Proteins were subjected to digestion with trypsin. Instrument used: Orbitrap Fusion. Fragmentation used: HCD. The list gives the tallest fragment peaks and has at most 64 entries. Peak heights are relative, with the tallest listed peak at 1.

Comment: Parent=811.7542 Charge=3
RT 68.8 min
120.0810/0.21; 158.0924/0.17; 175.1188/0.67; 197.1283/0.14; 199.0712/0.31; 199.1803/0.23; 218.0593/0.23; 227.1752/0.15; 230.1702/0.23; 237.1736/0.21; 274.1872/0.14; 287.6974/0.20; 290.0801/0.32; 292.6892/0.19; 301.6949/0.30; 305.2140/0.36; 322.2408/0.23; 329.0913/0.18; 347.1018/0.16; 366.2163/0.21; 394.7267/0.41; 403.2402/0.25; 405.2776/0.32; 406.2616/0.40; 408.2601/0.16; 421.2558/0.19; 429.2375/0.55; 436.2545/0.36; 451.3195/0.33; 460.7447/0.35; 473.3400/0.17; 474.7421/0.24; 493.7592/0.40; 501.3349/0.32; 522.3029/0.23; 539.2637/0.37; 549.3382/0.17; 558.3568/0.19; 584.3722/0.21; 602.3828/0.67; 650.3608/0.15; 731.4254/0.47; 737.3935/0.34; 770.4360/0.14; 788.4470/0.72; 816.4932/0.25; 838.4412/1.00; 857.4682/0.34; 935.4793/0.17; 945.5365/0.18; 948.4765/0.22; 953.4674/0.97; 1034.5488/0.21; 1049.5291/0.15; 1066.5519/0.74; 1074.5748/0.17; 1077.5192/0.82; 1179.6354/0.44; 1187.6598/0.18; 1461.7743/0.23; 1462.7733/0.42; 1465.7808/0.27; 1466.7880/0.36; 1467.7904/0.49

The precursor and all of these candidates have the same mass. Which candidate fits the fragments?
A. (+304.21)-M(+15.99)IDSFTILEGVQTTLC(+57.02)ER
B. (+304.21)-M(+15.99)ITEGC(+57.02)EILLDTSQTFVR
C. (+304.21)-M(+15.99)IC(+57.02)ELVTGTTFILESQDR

B fits best.

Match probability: 90%
Fragment annotation: y1 = 175.1188 | y2 = 274.1872 | y3 = 421.2558 | y4 = 522.3029 | y5 = 650.3608 | y6 = 737.3935 | y7 = 838.4412 | y8 = 953.4674 | y9 = 1066.5519 | y10 = 1179.6354 | y1-NH3 = 158.0924 | y9-NH3 = 1049.5291 | b2-CH4SO = 501.3349 | b3-CH4SO = 602.3828 | b4-CH4SO = 731.4254 | b5-CH4SO = 788.4470 | b6-CH4SO = 948.4765 | b7-CH4SO = 1077.5192 | int. EGC(+57.02)-H2O = 329.0913 | int. EGC(+57.02) = 347.1018 | F immonium = 120.0810 | intact tag = 305.2140
Likely also present: (+304.21)-MIEEAGVIISTR (2+), giving b2 = 549.3382 | y8 = 816.4932 | b6 = 935.4793 | y9 = 945.5365 | b7 = 1034.5488 | y10 = 1074.5748 | y11 = 1187.6598